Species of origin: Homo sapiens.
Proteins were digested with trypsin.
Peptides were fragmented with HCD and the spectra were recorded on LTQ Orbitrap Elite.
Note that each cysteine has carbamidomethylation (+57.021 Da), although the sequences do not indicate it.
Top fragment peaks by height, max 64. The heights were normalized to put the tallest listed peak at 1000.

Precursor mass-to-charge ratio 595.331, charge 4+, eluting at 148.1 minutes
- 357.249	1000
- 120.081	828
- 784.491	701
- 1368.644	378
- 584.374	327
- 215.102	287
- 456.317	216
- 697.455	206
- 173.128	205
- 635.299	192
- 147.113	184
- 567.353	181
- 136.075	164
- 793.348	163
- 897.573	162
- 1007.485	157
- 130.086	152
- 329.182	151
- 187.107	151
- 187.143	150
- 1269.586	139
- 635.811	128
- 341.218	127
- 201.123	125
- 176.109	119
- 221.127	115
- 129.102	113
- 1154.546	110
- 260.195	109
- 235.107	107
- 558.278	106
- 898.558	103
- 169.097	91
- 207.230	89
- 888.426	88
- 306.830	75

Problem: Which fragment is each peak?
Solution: y1 +K 147.113; y2 +L 260.195; y3 +P 357.249; y4 +V 456.317; y5 +Q 584.374; y6 +L 697.455; y7 +S 784.491; y8 +L 897.573; b2 +VD 215.102; b12 1368.644; y1-H2O 129.102; y1-NH3 130.086; y5-NH3 567.353; a2 187.107; int. LS-CO 173.128; int. LS 201.123; int. SLQ 329.182; int. LQV 341.218; F immonium 120.081

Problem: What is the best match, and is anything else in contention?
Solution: VDFTLSSERDFALLSLQVPLK (0.99)